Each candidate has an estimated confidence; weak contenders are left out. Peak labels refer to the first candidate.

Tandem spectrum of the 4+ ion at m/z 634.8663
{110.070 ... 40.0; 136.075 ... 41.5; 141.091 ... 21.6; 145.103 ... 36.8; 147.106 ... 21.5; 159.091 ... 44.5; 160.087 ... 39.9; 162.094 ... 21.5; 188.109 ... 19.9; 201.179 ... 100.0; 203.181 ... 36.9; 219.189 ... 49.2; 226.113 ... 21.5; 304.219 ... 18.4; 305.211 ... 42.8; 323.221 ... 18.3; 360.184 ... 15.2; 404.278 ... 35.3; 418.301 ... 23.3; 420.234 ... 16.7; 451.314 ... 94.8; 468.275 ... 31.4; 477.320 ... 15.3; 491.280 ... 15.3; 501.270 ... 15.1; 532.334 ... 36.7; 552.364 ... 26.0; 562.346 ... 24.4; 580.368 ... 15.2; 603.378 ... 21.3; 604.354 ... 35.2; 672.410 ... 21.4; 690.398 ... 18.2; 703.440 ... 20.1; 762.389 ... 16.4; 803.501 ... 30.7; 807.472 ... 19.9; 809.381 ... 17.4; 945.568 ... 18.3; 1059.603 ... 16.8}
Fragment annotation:
y1 451.314
y2 552.364
b1 404.278
b2 532.334
b3 603.378
b4 690.398
b5 803.501
b7 945.568
b8 1059.603
b4-H2O 672.410
imm. W 159.091
cleaved tag 305.211
ID: (+304.21)-VQASIAANTWVVSGAPQTK(+304.21)
Chance of being right: 0.99
Modified residues: an iTRAQ 8-plex tag on the N-terminus and an iTRAQ 8-plex tag on K19
Molecular formula: C99[13C]14H186N30[15N]2O33
Intensity explained: 35%
Backbone bonds with an ion: 9 of 18
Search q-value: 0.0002
Neutral mass: 2535.436 Da
Stretches of unproven order: T9-Q17

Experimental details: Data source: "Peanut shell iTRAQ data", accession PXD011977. This sample is of Arachis hypogaea origin. Sample conditions: run type: fraction series; material: shell; extract: high-pH reversed-phase peptide fraction; itraq channels: mixed treatment conditions. Proteolysis: trypsin. Acquisition was done on TripleTOF 5600.